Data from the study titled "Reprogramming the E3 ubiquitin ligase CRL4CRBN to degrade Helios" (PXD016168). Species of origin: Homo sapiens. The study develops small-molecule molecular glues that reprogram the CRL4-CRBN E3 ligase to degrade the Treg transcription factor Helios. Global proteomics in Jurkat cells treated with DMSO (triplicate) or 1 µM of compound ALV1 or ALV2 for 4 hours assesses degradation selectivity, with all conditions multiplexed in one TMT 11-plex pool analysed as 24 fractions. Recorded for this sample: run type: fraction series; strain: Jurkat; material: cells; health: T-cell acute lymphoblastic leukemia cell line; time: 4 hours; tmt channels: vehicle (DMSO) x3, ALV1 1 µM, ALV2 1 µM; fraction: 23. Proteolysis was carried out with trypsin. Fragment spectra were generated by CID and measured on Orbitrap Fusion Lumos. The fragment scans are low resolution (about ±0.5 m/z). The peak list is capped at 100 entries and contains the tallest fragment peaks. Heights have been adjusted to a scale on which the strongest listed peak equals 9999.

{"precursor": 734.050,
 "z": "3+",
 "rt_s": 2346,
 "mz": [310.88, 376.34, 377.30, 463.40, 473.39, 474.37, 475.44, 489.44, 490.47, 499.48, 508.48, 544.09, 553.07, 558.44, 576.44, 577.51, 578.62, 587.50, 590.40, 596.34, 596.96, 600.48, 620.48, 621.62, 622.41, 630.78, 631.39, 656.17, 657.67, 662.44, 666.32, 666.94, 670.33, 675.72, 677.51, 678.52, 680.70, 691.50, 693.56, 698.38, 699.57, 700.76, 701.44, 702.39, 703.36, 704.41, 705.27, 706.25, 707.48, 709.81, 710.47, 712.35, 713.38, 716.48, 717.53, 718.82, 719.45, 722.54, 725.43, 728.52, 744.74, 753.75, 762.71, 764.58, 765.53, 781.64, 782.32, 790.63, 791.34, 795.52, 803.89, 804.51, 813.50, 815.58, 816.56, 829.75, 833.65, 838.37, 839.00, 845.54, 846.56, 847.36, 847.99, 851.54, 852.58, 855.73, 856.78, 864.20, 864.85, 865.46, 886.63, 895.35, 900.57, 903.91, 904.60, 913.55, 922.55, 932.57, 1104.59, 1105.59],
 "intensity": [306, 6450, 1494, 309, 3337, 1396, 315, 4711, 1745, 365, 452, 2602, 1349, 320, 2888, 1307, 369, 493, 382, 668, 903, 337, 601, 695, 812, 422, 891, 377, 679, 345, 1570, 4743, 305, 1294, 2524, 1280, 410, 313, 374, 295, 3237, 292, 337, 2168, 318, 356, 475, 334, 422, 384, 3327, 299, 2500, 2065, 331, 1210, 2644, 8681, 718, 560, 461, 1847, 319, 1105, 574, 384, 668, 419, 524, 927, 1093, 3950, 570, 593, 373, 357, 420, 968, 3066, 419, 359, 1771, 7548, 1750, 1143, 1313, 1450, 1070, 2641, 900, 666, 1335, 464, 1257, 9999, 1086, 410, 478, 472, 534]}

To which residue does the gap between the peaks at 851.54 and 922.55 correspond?
Here the gap is 71.01, a match for alanine (A) with its residue mass of 71.04.

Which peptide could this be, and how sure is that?
[TMT6plex]-DASSSPASTASSASSTSLK[TMT6plex]
Confidence in the match: 99%

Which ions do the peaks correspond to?
mz,ion
376.34,y1
377.30,y1 M+1
489.44,y2
490.47,y2 M+1
553.07,b10++
558.44,y3-H2O
576.44,y3
577.51,y3 M+1
590.40,b4
596.34,b11++
675.72,b13++
677.51,y4
718.82,b14++
764.58,y5
765.53,y5 M+1
803.89,b16-H2O++
845.54,b7
851.54,y6
852.58,y6 M+1
856.78,b17++
922.55,y7
932.57,b8
1104.59,b10

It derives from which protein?
Transducin-like enhancer protein 1 (TLE1, Q04724), residues 282 to 300.

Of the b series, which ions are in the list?
b4, b7, b8, b10, b11, b13, b14 and b17.

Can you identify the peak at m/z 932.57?
The annotation at m/z 932.57 is b8, which stands for the first 8 residues (DASSSPAS), charge 1+.